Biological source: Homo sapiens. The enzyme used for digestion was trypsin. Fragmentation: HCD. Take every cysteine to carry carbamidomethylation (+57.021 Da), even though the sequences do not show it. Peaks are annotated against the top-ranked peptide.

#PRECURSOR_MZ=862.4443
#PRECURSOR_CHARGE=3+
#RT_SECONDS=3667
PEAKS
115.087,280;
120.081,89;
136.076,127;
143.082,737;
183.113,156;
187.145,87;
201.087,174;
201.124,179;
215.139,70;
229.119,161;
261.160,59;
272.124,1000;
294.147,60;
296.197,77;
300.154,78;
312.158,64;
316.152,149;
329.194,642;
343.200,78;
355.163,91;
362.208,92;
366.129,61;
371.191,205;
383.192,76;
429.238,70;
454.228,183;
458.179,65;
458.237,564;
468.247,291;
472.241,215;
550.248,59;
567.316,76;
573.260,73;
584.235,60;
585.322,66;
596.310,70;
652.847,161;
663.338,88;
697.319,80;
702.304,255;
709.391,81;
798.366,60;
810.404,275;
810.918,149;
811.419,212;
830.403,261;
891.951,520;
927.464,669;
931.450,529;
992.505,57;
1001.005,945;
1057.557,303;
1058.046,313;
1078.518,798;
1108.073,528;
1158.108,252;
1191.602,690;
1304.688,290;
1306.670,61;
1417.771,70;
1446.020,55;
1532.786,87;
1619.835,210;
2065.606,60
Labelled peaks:
329.194  y3 +PGR
458.237  y4 +E
573.260  y5 +D
702.304  y6 +E
830.403  y7 +K
931.450  y8 +T
1078.518  y9 +F
1191.602  y10 +L
596.310  y10++
1304.688  y11 +L
652.847  y11++
1417.771  y12 +L
709.391  y12++
1532.786  y13 +D
1619.835  y14 +S
891.951  y15++ +Y
927.464  y16++ +A
1001.005  y17++ +F
1108.073  y19++ +TL
143.082  b2 +AA
272.124  b3 +E
371.191  b4 +V
472.241  b5 +T
585.322  b6 +L
454.228  b5-H2O
567.316  b6-H2O
115.087  a2
343.200  a4
183.113  internal VT-H2O
187.145  internal TL-CO
201.087  internal AE
201.124  internal VT
215.139  internal TL
229.119  internal EV
261.160  internal LF
300.154  internal AEV
316.152  internal SDL
362.208  internal TLF
366.129  internal YSD
429.238  internal SDLL
120.081  imm(F)
136.076  imm(Y)
First choice: AAEVTLFAYSDLLLFTKEDEPGR
Conf.: 0.99
Modifications: none; Mass error: +1.9 ppm; Intensity explained: 81%; Bonds covered: 19 of 22; Protein match: Regulator of G-protein signaling 3 (RGS3, P49796); Position in protein: 584-606; Organism: Homo sapiens; Precursor neutral mass: 2584.311 Da; Order not fixed by the main ion series: P21-R23